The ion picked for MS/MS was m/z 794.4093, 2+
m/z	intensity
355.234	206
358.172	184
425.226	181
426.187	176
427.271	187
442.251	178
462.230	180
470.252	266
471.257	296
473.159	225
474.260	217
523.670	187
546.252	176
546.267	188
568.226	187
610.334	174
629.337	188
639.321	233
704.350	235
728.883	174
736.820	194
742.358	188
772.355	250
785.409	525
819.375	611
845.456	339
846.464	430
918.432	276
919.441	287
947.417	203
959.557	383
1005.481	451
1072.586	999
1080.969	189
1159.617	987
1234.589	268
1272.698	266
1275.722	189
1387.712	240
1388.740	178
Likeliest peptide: ILGADISVDLEETGR, probability 0.90
Modified residues: none | Formula: C67H114N18O26 | Theoretical neutral mass: 1586.8152 Da | Precursor mass error: -7.0 ppm | Observed mass: 1586.804 Da
Annotated peaks:
y4: 462.230
y6: 704.350
y7: 819.375
y8: 918.432
y9: 1005.481
b4: 355.234
b5: 470.252
precursor-H2O++: 785.409
y8 isotope: 919.441

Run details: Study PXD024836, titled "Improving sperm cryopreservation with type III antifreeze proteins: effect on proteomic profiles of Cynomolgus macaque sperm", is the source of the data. Experimental condition: organism: Macaca fascicularis; material: sperm. The digest was prepared with trypsin. Spectrometer: timsTOF Pro.